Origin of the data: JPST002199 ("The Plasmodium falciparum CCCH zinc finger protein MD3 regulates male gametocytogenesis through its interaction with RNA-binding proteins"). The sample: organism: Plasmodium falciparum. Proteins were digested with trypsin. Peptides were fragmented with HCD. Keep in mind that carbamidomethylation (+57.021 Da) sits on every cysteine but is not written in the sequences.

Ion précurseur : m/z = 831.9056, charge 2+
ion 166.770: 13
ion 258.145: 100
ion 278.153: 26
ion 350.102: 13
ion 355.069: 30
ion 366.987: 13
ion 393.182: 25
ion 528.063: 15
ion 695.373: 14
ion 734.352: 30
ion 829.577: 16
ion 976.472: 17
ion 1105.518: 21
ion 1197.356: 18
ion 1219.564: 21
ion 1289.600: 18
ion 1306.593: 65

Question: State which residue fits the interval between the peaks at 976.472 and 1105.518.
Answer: A gap of 129.046 fits glutamate (E), residue mass 129.043.

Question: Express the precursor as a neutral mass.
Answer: 1661.797 Da. Working: subtract the proton mass 1.00728 from the m/z, then multiply by 2.

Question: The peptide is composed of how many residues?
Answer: 15 residues in total.

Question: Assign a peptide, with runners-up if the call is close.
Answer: SGLVSNEELNNLDMK
Confidence in the match: 99%
Alternative assignments: none

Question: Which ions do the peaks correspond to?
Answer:
b3 258.145
y11 1306.593
y6 734.352
y2 278.153
y3 393.182
y10 1219.564
y9 1105.518
y8 976.472

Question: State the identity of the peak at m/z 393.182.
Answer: m/z 393.182 is assigned as y3, that is, the last 3 residues (DMK), charge 1+.

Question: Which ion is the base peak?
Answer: m/z 258.145 is assigned as b3, that is, the first 3 residues (SGL), charge 1+.

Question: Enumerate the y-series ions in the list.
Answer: y2, y3, y6, y8, y9, y10 and y11.